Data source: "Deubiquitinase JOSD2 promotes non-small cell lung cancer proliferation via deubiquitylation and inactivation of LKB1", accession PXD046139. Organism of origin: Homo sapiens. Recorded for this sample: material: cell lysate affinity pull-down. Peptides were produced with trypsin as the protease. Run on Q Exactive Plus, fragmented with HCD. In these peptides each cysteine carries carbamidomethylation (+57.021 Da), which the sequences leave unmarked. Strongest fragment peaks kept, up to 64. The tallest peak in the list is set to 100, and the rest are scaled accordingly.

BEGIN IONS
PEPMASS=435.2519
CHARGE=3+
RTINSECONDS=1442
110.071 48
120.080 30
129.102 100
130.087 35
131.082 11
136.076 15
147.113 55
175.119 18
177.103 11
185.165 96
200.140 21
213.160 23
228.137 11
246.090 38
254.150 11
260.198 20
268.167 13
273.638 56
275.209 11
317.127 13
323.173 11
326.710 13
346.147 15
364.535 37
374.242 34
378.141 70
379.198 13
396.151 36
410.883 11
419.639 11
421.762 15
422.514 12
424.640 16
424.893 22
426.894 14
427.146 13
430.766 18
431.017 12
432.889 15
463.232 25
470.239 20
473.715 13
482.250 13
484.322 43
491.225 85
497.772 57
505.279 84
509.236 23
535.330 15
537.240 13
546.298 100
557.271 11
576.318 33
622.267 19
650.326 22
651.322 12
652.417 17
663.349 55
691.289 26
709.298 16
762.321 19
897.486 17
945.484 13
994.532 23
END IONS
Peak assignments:
147.11  y1
275.21  y2
268.17  y4^2
897.49  y8
994.53  y9
497.77  y9^2
546.30  y10^2
364.54  y10^3
213.16  b2
535.33  b6
129.10  y1-18
130.09  y1-17
185.17  a2
323.17  internal-PPGA
470.24  internal-PPGAF
557.27  internal-PPGAFS
120.08  imm(F)
136.08  imm(Y)
Sequence: VIPPGAFSPYKK (0.99)
Modifications: none
Formula: C64H98N14O15
Error: +0.2 ppm
Cleavages seen: 7 of 11
Protein: Slit homolog 2 protein (SLIT2, O94813)
Organism: Homo sapiens
Measured neutral mass: 1302.734 Da
Residues the ladder does not order: V1-I2, G5-A6, F7-S8, P9-Y10